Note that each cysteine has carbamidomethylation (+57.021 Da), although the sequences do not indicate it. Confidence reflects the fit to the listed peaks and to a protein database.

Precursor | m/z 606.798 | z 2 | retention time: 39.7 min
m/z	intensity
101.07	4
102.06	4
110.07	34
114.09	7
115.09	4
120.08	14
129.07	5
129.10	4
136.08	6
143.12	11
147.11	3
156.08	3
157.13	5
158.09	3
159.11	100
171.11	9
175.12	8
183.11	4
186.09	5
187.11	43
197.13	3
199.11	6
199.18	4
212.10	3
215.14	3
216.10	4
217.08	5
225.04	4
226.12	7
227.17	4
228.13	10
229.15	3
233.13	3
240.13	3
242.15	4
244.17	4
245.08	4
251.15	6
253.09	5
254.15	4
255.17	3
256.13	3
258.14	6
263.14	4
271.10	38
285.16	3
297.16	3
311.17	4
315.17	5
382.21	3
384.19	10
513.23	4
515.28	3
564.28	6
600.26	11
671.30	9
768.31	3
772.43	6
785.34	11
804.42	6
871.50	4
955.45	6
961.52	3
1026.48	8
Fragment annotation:
mz,ion
271.10,y2 +HD
384.19,y3 +L
513.23,y4 +E
600.26,y5 +S
671.30,y6 +A
785.34,y7 +N
955.45,y9 +GL
1026.48,y10 +A
187.11,b2 +SV
258.14,b3 +A
315.17,b4 +G
253.09,y2-H2O
768.31,y7-NH3
240.13,b3-H2O
297.16,b4-H2O
159.11,a2
101.07,int. AG-CO
129.07,int. AG
143.12,int. VA-CO
158.09,int. NA-CO
171.11,int. VA
186.09,int. NA
217.08,int. SE
228.13,int. LN
242.15,int. AGL
251.15,int. LH
285.16,int. GLN
102.06,Imm-E
110.07,Imm-H
Peptide matches:
1. SVAGLNASELHD: 0.99
Mods: none
Calculated monoisotopic mass: 1211.5782 Da
Cleavages seen: 9 of 11
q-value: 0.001
Neutral mass: 1211.581 Da
Peptide ends: one end was not made by the enzyme
Order not fixed by the main ion series: S1-V2, H11-D12

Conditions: Sample from Synechococcus elongatus PCC 7942 = FACHB-805. Recorded for this sample: strain: PCC 7942; material: isolated thylakoid membranes; genotype: wild type; medium: BG11; treatment: growth light (40 µmol photons m-2 s-1); time: 14 days. The digestion used trypsin. Instrument: Q Exactive.